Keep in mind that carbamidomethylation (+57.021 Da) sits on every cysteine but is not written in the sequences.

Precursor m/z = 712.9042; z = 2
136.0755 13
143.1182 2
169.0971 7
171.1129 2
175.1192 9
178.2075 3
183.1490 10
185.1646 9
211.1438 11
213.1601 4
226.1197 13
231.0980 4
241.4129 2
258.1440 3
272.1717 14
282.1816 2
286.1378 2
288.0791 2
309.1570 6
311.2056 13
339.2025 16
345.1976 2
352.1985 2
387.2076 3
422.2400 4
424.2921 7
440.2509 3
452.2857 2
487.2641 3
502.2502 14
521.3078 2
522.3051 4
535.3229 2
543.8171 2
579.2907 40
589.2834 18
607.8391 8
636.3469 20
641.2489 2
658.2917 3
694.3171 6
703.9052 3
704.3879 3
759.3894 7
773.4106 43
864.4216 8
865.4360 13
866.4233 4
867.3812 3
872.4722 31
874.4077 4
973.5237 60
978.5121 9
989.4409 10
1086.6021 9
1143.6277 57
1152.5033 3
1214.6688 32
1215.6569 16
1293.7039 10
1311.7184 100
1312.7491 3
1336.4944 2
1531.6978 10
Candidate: LPAGLTVHNAYIR, confident
PTMs: none; Elemental formula: C65H105N19O17; Intensity explained: 68%; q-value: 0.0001; Protein: Cyclin-dependent kinase 1 (LOC113503045, A0A7E5WIV3); Location: 292-304; Species: Trichoplusia ni; Measured neutral mass: 1423.794 Da
Fragment ions: y1 175.1192 | y4 522.3051 | y5 636.3469 | y6 773.4106 | y6 2+ 387.2076 | y7 872.4722 | y8 973.5237 | y8 2+ 487.2641 | y9 1086.6021 | y10 1143.6277 | y11 1214.6688 | y11 2+ 607.8391 | y12 1311.7184 | b2 211.1438 | b3 282.1816 | b4 339.2025 | b5 452.2857 | y12-H2O 1293.7039 | b6-H2O 535.3229 | a2 183.1490 | a4 311.2056 | a5 424.2921 | p-H2O 2+ 703.9052 | p-NH3 2+ 704.3879 | internal GL-CO 143.1182 | internal PA 169.0971 | internal GL 171.1129 | internal PAG 226.1197 | internal PAGLT 440.2509 | immonium Y 136.0755

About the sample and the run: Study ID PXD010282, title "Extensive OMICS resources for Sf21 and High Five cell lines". Species listed for the study: Spodoptera frugiperda and Trichoplusia ni. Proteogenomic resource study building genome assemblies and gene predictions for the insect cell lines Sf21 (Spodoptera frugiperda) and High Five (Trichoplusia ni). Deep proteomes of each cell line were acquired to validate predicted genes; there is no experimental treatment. Experimental condition: strain: High Five; material: cells; extract: tryptic peptides, high pH reversed-phase prefractionated; method: MaxQuant Andromeda peak list, HCD FTMS. Enzymatic digestion was performed using trypsin. Note that fragments of known charge are reported as if singly charged.